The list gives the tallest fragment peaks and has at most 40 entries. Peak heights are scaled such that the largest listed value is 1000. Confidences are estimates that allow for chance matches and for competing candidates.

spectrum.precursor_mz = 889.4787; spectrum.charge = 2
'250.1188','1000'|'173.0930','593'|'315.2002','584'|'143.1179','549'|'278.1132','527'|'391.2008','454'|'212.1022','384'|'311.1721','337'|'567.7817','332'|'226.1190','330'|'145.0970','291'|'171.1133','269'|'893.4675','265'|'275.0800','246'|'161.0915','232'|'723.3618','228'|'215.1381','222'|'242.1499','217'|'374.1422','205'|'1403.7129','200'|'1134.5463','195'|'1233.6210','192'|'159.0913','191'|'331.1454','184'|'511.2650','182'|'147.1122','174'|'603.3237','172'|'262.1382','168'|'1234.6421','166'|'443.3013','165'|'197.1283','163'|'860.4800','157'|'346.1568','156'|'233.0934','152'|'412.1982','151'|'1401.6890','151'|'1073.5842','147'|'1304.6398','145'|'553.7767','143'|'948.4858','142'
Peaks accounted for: 143.1179 [a2], 171.1133 [b2], 893.4675 [b9], 275.0800 [internal-C[+57.0215]GG], 161.0915 [y2], 1403.7129 [b13], 159.0913 [Imm-W], 331.1454 [b3], 511.2650 [internal-PQWV], 262.1382 [y3], 412.1982 [internal-PQW], 1304.6398 [b12]
Rank 1: AVC[+57.0215]GGVLVHPQWVLTAA
Confidence: 75%
Competing matches: none

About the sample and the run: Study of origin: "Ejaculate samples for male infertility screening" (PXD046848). The sample was taken from Homo sapiens. Sample conditions: material: seminal plasma; clinical group: healthy normozoospermic fertile. The protease here was trypsin. Source instrument: Q Exactive HF.